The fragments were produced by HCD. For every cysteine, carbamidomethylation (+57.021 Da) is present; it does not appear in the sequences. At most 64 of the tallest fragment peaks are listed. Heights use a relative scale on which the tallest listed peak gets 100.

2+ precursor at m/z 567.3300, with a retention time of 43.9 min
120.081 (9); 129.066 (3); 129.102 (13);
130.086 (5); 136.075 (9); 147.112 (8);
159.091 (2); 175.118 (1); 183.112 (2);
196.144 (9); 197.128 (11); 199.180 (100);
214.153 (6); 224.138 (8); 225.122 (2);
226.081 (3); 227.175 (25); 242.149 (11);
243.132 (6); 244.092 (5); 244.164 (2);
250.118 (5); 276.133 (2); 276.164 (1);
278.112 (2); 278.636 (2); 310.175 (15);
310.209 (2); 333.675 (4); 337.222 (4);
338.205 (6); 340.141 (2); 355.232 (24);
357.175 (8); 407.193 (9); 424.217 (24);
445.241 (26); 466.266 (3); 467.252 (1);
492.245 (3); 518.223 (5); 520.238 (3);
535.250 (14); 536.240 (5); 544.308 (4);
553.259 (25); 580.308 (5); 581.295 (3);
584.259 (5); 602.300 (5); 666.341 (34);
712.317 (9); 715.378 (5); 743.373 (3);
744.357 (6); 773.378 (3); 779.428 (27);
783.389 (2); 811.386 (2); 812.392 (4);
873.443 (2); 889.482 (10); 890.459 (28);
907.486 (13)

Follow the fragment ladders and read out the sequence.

The neutral mass calculated from the precursor m/z 567.3300 and charge 2+ is 1132.645 Da.

y ladder, starting at 19.018 for water plus a proton, read from the C-terminus:
y1 147.112: +128.094 = K
y2 310.175: +163.063 = Y
y3 424.217: +114.042 = N
y4 553.259: +129.042 = E
y5 666.341: +113.082 = L/I
y6 779.428: +113.087 = L/I
y7 907.486: +128.058 = Q
End of the y ladder to MH+: 226.17 = a gap consistent with L/I + L/I

b series | from N-terminus | start H+ (1.007):
b2 227.175: +226.168 = a gap consistent with L/I + L/I
b3 355.232: +128.057 = Q

From these steps alone: [226.168]QLLENYK. L stands for leucine or isoleucine, which have the same mass.

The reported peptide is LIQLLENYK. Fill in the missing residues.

- LI: calculated 226.168, observed 226.168
The peptide's calculated mass is 1132.649 Da.

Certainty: 0.99
Peak labels:
ion	m/z
y1	147.112
y2	310.175
y3	424.217
y4	553.259
y5	666.341
y5++	333.675
y6	779.428
y7	907.486
b2	227.175
b3	355.232
y1-H2O	129.102
y1-NH3	130.086
y3-NH3	407.193
y4-H2O	535.250
y7-H2O	889.482
y7-NH3	890.459
y7-H2O++	445.241
b3-H2O	337.222
b3-NH3	338.205
a2	199.180
int IQ-CO	214.153
int LE-H2O	225.122
int EN-H2O	226.081
int IQ	242.149
int LE	243.132
int EN	244.092
int NY-CO	250.118
int NY	278.112
int LEN	357.175
int LENY	520.238
imm. Y	136.075